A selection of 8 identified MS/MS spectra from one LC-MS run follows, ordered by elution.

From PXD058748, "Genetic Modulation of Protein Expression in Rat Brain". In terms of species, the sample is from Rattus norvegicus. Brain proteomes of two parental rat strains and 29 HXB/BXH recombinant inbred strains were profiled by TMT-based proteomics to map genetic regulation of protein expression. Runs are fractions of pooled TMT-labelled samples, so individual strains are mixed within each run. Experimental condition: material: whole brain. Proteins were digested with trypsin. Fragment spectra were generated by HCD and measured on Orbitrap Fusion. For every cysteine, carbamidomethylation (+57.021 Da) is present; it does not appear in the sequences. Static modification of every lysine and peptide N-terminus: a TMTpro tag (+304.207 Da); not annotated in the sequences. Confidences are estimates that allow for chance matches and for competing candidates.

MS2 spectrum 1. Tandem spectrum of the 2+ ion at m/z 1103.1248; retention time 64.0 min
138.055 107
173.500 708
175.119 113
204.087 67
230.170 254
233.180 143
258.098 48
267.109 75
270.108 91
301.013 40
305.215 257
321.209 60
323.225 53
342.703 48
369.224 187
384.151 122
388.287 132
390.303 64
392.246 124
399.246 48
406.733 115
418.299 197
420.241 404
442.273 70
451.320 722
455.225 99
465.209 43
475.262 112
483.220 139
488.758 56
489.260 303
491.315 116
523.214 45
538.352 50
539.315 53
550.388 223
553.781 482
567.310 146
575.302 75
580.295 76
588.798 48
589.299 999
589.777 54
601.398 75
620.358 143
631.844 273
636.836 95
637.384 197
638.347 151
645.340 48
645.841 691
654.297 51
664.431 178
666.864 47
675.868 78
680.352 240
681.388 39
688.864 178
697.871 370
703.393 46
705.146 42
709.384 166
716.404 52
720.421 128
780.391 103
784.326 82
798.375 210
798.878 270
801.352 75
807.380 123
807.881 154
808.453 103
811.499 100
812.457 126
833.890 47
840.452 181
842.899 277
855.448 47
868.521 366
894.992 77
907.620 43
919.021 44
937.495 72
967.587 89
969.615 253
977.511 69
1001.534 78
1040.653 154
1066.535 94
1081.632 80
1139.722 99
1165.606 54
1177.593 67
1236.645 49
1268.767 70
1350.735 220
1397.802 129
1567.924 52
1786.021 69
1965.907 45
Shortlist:
1. DFAAVEEVAPAKPPR: very high
Peak identities: [(175.12, "y1"), (369.22, "y3"), (969.62, "y6"), (1040.65, "y7"), (1139.72, "y8"), (1268.77, "y9"), (1397.80, "y10"), (1567.92, "y12"), (1786.02, "y14"), (420.24, "b1"), (567.31, "b2"), (638.35, "b3"), (709.38, "b4"), (808.45, "b5"), (937.50, "b6"), (1066.54, "b7"), (1165.61, "b8"), (1236.65, "b9"), (919.02, "b12++"), (392.25, "a1"), (539.32, "a2"), (681.39, "a4"), (305.22, "cleaved tag")]

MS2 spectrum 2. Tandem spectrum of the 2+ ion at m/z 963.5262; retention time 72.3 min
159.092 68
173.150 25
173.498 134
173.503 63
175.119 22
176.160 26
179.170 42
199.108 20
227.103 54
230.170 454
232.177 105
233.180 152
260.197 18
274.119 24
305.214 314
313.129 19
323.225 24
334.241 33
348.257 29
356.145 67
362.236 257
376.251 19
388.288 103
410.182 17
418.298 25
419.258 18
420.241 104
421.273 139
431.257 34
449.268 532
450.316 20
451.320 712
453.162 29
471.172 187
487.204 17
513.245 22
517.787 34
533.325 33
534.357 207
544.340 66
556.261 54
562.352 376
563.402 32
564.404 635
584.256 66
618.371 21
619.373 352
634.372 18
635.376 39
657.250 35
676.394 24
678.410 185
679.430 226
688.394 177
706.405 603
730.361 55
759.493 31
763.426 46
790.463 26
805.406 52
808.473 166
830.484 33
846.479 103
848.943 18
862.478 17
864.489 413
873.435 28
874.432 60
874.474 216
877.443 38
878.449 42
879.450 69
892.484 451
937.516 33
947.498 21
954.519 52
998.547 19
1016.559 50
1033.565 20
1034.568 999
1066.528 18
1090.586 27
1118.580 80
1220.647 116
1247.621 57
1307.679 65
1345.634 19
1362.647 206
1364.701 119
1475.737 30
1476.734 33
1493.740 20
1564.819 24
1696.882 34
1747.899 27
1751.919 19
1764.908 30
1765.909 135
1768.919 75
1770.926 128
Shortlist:
1. GSIGSWPEEDLK: very high
Peak identities: [(451.32, "y1"), (564.40, "y2"), (679.43, "y3"), (808.47, "y4"), (937.52, "y5"), (1034.57, "y6"), (517.79, "y6++"), (1220.65, "y7"), (1307.68, "y8"), (1364.70, "y9"), (1564.82, "y11"), (362.24, "b1"), (449.27, "b2"), (562.35, "b3"), (619.37, "b4"), (706.41, "b5"), (892.48, "b6"), (1118.58, "b8"), (1247.62, "b9"), (1362.65, "b10"), (1475.74, "b11"), (790.46, "y4-H2O"), (1016.56, "y6-H2O"), (431.26, "b2-H2O"), (544.34, "b3-H2O"), (688.39, "b5-H2O"), (874.47, "b6-H2O"), (334.24, "a1"), (421.27, "a2"), (534.36, "a3"), (678.41, "a5"), (864.49, "a6"), (1090.59, "a8"), (954.52, "parent-H2O++"), (199.11, "int PE-CO"), (227.10, "int PE"), (274.12, "int SW"), (356.15, "int PEE"), (471.17, "int PEED"), (487.20, "int EEDL"), (584.26, "int PEEDL"), (159.09, "Imm-W"), (305.21, "cleaved tag"), (1476.73, "b11 iso1")]

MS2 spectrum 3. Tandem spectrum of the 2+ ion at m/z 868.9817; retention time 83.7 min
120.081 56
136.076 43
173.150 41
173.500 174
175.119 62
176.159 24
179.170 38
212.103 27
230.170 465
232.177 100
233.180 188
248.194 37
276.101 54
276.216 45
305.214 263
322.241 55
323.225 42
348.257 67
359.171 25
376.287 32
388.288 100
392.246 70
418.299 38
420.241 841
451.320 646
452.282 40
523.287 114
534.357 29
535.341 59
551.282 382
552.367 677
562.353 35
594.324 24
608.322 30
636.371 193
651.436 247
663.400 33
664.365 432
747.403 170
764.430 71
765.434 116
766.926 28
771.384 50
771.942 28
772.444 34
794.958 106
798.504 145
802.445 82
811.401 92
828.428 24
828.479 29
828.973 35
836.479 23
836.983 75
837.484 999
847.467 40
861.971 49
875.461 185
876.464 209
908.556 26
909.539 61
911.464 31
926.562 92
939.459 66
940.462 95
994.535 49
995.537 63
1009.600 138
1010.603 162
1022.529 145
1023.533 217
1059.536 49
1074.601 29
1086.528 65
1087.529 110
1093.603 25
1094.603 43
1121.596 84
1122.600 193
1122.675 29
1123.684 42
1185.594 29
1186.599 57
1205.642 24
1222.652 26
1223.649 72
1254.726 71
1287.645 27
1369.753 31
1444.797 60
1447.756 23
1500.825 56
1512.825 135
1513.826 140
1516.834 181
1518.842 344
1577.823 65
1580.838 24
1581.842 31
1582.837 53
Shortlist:
1. DMLM[Oxidation]QFVTK: very high
Peak identities: [(451.32, "y1"), (552.37, "y2"), (651.44, "y3"), (798.50, "y4"), (926.56, "y5"), (420.24, "b1"), (551.28, "b2"), (664.37, "b3"), (811.40, "b4"), (939.46, "b5"), (1086.53, "b6"), (1185.59, "b7"), (534.36, "y2-H2O"), (535.34, "y2-NH3"), (908.56, "y5-H2O"), (909.54, "y5-NH3"), (1009.60, "y6-CH4SO"), (747.40, "b4-CH4SO"), (875.46, "b5-CH4SO"), (1022.53, "b6-CH4SO"), (1121.60, "b7-CH4SO"), (1222.65, "b8-CH4SO"), (392.25, "a1"), (523.29, "a2"), (636.37, "a3"), (911.46, "a5"), (836.98, "parent-CH4SO++"), (120.08, "Imm-F"), (305.21, "cleaved tag"), (1010.60, "y6-CH4SO iso1")]

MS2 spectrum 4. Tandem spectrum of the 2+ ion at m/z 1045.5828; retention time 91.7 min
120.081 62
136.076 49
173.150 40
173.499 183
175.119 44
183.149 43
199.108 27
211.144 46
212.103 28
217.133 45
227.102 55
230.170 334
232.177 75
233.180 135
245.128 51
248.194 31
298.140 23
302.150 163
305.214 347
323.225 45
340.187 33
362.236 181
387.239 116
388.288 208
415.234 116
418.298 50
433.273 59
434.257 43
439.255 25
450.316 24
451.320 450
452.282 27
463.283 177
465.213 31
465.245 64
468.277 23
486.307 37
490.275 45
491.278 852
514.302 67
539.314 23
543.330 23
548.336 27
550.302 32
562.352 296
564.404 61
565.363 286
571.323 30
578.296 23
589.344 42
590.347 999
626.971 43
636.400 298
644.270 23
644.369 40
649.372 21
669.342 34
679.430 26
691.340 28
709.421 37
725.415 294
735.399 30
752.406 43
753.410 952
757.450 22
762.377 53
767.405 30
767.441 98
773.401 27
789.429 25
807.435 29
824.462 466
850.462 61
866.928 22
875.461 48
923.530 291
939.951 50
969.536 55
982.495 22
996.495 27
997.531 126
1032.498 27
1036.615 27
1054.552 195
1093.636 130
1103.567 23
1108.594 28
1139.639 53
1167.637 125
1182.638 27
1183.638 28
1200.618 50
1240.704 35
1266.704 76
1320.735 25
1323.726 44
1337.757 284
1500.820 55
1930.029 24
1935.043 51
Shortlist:
1. GEVYPFGIVGMANK: very high
Peak identities: [(451.32, "y1"), (565.36, "y2"), (636.40, "y3"), (767.44, "y4"), (824.46, "y5"), (923.53, "y6"), (1036.62, "y7"), (1093.64, "y8"), (1240.70, "y9"), (1337.76, "y10"), (1500.82, "y11"), (362.24, "b1"), (491.28, "b2"), (590.35, "b3"), (753.41, "b4"), (850.46, "b5"), (997.53, "b6"), (1054.55, "b7"), (1167.64, "b8"), (1266.70, "b9"), (1323.73, "b10"), (548.34, "y2-NH3"), (807.44, "y5-NH3"), (1320.74, "y10-NH3"), (735.40, "b4-H2O"), (463.28, "a2"), (562.35, "a3"), (725.42, "a4"), (969.54, "a6"), (1139.64, "a8"), (217.13, "int PF-CO"), (245.13, "int PF"), (302.15, "int PFG"), (415.23, "int PFGI"), (465.21, "int YPFG"), (514.30, "int PFGIV"), (571.32, "int PFGIVG"), (120.08, "Imm-F"), (136.08, "Imm-Y"), (305.21, "cleaved tag")]

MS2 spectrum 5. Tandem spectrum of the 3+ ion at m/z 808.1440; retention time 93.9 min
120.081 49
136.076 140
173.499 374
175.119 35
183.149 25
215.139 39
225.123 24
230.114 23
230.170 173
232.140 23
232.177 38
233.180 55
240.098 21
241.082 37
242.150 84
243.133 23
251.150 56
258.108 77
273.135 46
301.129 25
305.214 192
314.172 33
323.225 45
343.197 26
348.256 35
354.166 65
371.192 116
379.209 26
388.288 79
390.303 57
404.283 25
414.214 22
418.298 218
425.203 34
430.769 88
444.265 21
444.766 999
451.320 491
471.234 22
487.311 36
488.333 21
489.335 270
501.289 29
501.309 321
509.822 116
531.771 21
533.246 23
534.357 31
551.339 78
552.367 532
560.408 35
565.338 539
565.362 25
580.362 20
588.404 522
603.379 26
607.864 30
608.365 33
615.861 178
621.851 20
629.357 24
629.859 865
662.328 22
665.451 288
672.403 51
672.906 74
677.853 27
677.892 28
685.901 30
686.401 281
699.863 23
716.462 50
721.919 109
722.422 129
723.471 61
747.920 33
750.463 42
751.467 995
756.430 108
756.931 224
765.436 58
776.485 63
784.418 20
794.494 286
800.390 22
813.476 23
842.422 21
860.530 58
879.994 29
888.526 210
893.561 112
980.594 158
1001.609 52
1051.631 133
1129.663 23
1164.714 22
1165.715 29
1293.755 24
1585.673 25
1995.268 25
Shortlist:
1. IAVYHLQELASVELTK: very high
Peak identities: [(451.32, "y1"), (552.37, "y2"), (665.45, "y3"), (794.49, "y4"), (893.56, "y5"), (980.59, "y6"), (1051.63, "y7"), (1164.71, "y8"), (1293.76, "y9"), (418.30, "b1"), (489.34, "b2"), (588.40, "b3"), (751.47, "b4"), (888.53, "b5"), (444.77, "b5++"), (1001.61, "b6"), (501.31, "b6++"), (1129.66, "b7"), (565.34, "b7++"), (629.86, "b8++"), (686.40, "b9++"), (721.92, "b10++"), (765.44, "b11++"), (534.36, "y2-H2O"), (776.49, "y4-H2O"), (677.89, "b9-NH3++"), (756.43, "b11-H2O++"), (390.30, "a1"), (560.41, "a3"), (723.47, "a4"), (860.53, "a5"), (215.14, "int LT"), (225.12, "int EL-H2O"), (230.11, "int QE-CO"), (240.10, "int QE-H2O"), (242.15, "int LQ"), (243.13, "int EL"), (251.15, "int HL"), (258.11, "int QE"), (273.14, "int YH-CO"), (301.13, "int YH"), (314.17, "int ELA"), (371.19, "int LQE"), (379.21, "int HLQ"), (414.21, "int YHL"), (471.23, "int AVYH"), (136.08, "Imm-Y"), (305.21, "cleaved tag"), (722.42, "b10++ iso1"), (1165.72, "y8 iso1")]

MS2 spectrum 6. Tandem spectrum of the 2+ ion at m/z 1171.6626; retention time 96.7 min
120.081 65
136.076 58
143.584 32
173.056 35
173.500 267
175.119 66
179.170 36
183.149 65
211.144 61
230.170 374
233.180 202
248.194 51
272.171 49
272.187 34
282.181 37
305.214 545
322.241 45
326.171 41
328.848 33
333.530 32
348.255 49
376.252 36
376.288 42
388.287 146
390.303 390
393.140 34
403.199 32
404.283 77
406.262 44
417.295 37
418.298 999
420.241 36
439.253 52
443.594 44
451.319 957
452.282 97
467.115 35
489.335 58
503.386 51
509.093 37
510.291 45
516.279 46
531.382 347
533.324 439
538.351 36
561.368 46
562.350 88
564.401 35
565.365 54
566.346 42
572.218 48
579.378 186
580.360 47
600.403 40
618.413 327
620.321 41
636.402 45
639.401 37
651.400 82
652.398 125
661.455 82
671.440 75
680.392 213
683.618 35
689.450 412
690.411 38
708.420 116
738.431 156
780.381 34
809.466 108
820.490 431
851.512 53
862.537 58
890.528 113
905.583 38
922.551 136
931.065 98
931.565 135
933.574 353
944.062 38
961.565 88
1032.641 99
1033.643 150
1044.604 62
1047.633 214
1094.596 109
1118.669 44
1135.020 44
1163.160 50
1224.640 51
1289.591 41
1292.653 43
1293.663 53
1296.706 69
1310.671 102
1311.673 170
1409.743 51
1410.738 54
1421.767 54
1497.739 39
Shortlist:
1. LLSAMLVSEGDLTEQK: very high
Peak identities: [(451.32, "y1"), (579.38, "y2"), (708.42, "y3"), (809.47, "y4"), (922.55, "y5"), (1094.60, "y7"), (1310.67, "y9"), (1409.74, "y10"), (418.30, "b1"), (531.38, "b2"), (618.41, "b3"), (689.45, "b4"), (820.49, "b5"), (933.57, "b6"), (1032.64, "b7"), (561.37, "y2-H2O"), (562.35, "y2-NH3"), (690.41, "y3-H2O"), (1292.65, "y9-H2O"), (600.40, "b3-H2O"), (671.44, "b4-H2O"), (390.30, "a1"), (503.39, "a2"), (661.46, "a4"), (905.58, "a6"), (173.06, "int GD"), (403.20, "int LSAM"), (305.21, "cleaved tag"), (1293.66, "y9-H2O iso1"), (1410.74, "y10 iso1")]

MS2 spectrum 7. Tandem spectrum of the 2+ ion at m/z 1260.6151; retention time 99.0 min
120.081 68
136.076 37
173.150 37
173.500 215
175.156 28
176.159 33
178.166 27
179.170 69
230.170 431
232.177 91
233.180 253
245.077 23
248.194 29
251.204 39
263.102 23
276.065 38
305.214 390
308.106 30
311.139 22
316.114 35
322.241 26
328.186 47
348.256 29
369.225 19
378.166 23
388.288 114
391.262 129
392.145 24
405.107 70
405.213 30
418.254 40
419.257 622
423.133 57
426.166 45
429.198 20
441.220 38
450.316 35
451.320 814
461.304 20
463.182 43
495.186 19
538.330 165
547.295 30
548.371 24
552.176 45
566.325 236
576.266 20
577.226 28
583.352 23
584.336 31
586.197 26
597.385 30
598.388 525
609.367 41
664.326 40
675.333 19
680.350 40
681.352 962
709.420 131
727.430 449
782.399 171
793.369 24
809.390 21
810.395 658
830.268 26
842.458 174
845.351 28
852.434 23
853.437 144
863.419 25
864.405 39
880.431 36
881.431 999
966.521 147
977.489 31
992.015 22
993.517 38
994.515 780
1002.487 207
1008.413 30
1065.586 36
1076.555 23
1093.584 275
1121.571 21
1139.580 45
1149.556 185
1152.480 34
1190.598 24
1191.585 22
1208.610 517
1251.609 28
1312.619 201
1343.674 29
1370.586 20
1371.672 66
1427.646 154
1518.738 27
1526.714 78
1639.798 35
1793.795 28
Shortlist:
1. NFDEALVDYFCDEFK: very high
Peak identities: [(451.32, "y1"), (598.39, "y2"), (727.43, "y3"), (842.46, "y4"), (1002.49, "y5"), (1149.56, "y6"), (1312.62, "y7"), (1427.65, "y8"), (1526.71, "y9"), (1639.80, "y10"), (419.26, "b1"), (566.33, "b2"), (681.35, "b3"), (810.40, "b4"), (881.43, "b5"), (994.52, "b6"), (1093.58, "b7"), (1208.61, "b8"), (1371.67, "b9"), (1518.74, "b10"), (1793.80, "b12"), (709.42, "y3-H2O"), (664.33, "b3-NH3"), (793.37, "b4-NH3"), (863.42, "b5-H2O"), (864.41, "b5-NH3"), (977.49, "b6-NH3"), (1076.56, "b7-NH3"), (1190.60, "b8-H2O"), (1191.59, "b8-NH3"), (391.26, "a1"), (538.33, "a2"), (782.40, "a4"), (853.44, "a5"), (966.52, "a6"), (1065.59, "a7"), (1343.67, "a9"), (1251.61, "parent-H2O++"), (245.08, "int DE"), (263.10, "int FD"), (276.07, "int CD"), (308.11, "int FC"), (311.14, "int YF"), (316.11, "int DEA"), (328.19, "int LVD"), (378.17, "int VDY"), (392.15, "int FDE"), (405.11, "int CDE"), (423.13, "int FCD"), (426.17, "int DYF"), (429.20, "int DEAL"), (463.18, "int FDEA"), (552.18, "int FCDE"), (586.20, "int DYFC"), (120.08, "Imm-F"), (136.08, "Imm-Y"), (305.21, "cleaved tag")]

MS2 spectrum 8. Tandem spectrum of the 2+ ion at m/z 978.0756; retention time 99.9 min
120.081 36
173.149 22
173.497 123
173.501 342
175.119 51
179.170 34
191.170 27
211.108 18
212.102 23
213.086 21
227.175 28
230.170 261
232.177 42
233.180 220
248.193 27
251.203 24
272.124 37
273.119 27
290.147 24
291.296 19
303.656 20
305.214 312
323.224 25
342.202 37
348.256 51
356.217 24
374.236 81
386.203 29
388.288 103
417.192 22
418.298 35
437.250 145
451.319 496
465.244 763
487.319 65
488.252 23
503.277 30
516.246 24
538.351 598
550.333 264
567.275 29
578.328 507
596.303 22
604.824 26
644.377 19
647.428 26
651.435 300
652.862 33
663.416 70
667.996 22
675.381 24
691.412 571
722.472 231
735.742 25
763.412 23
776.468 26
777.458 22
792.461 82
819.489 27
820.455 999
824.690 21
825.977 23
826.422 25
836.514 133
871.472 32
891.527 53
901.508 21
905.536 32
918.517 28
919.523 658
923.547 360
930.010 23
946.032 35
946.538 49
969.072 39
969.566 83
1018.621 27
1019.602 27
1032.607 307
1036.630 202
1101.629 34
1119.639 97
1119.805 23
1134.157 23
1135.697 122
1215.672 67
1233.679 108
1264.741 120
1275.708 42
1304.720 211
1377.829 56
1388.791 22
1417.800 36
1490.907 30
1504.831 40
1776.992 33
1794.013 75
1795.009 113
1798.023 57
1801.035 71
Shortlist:
1. CIIEVLSNALSK: very high
Peak identities: [(451.32, "y1"), (538.35, "y2"), (651.44, "y3"), (722.47, "y4"), (836.51, "y5"), (923.55, "y6"), (1036.63, "y7"), (1135.70, "y8"), (1264.74, "y9"), (1377.83, "y10"), (1490.91, "y11"), (465.24, "b1"), (578.33, "b2"), (691.41, "b3"), (820.46, "b4"), (919.52, "b5"), (1032.61, "b6"), (1119.64, "b7"), (1233.68, "b8"), (1304.72, "b9"), (1417.80, "b10"), (1504.83, "b11"), (819.49, "y5-NH3"), (905.54, "y6-H2O"), (1018.62, "y7-H2O"), (1019.60, "y7-NH3"), (901.51, "b5-H2O"), (1101.63, "b7-H2O"), (1215.67, "b8-H2O"), (437.25, "a1"), (550.33, "a2"), (663.42, "a3"), (792.46, "a4"), (891.53, "a5"), (969.07, "parent-H2O++"), (969.57, "parent-NH3++"), (227.18, "int II"), (273.12, "int SNA"), (342.20, "int IEV"), (356.22, "int IIE"), (386.20, "int LSNA"), (305.21, "cleaved tag")]